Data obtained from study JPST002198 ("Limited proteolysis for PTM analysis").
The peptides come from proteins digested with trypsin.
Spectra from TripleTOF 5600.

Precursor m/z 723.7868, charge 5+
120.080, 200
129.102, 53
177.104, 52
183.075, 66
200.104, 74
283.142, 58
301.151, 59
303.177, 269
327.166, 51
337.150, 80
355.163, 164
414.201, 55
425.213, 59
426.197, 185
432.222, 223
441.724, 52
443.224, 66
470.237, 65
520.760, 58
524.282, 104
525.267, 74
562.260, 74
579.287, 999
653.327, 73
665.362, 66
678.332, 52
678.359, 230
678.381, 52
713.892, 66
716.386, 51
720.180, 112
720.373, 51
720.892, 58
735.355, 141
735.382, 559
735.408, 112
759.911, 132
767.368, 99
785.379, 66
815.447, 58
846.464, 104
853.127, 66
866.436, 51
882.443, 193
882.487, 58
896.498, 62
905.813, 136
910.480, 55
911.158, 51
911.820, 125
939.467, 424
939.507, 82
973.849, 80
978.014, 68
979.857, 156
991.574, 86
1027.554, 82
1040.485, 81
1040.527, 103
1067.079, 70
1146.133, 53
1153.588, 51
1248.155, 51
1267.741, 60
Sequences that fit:
1. QATAAVENVVDTIVRAVHKGDSVTITGFGVFEQR (fairly high)
Modifications: none
Formula: C158H256N46O51
Theoretical neutral mass: 3613.8853 Da
Bonds covered: 15 of 33
Neutral mass: 3613.898 Da
Annotated peaks: 579.287 y4, 735.382 y6, 939.467 y8, 303.177 y2, 678.359 y5, 432.222 y3, 120.080 Imm-F, 882.443 y7, 426.197 b5-NH3, 355.163 b4-NH3, 979.857 b29 3+, 911.820 b27 3+, 720.180 prec-H2O 5+, 524.282 b6-H2O, 1040.527 y9, 767.368 b8-H2O, 200.104 b2, 525.267 b6-NH3, 562.260 y4-NH3, 653.327 b7-H2O, 785.379 b8, 183.075 b2-NH3, 443.224 b5, 470.237 y8 2+, 301.151 b3, 425.213 b5-H2O, 720.892 y13 2+, 283.142 b3-H2O, 520.760 y9 2+, 414.201 y3-H2O, 441.724 y7 2+, 720.373 prec-NH3 5+, 866.436 b9-H2O, 911.158 y25 3+, 1153.588 y10